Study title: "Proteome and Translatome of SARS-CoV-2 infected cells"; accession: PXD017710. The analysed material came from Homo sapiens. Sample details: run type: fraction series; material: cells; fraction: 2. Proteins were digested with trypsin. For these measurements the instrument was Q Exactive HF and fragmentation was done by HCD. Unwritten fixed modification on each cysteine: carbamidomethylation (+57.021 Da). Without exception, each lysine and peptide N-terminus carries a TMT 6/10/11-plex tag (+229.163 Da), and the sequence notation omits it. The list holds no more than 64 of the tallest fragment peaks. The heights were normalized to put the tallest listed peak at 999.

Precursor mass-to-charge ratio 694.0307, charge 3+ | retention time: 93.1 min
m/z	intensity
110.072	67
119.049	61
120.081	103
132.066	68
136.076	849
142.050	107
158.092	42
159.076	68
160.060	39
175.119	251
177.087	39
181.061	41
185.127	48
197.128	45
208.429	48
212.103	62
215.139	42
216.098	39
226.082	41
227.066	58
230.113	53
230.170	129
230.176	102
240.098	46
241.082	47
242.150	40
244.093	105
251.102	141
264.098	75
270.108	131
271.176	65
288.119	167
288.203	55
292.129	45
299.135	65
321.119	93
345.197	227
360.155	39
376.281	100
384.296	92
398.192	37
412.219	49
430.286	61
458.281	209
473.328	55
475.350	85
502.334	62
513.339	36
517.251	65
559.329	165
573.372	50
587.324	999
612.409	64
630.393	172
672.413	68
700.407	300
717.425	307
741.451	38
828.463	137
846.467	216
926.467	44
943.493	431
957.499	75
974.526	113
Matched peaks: 175.119 y1 +R, 288.203 y2 +I, 502.334 y4 +TL, 573.372 y5 +A, 630.393 y6 +G, 717.425 y7 +S, 846.467 y8 +E, 974.526 y9 +Q, 345.197 b1 +D, 458.281 b2 +L, 587.324 b3 +E, 700.407 b4 +I, 828.463 b5 +Q, 943.493 b6 +D, 158.092 y1-17, 271.176 y2-17, 957.499 y9-17, 926.467 b6-17, 430.286 a2, 559.329 a3, 672.413 a4, 197.128 int TL-18, 212.103 int GAT-18, 215.139 int TL, 216.098 int SGA, 230.113 int GAT, 242.150 int IQ, 244.093 int QD, 292.129 int YQ, 136.076 immonium Y, 230.170 whole tag
Peptide: DLEIQDYQESGATLIR
Chance of being right: 99%
Runners-up: nothing close
Error: +0.8 ppm
Share of listed intensity explained: 70%
Backbone bonds with an ion: 14 of 15
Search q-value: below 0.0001
From protein: Non-homologous end-joining factor 1 (NHEJ1, Q9H9Q4)
Location: 161-176
Organism: Homo sapiens
Observed mass: 2079.070 Da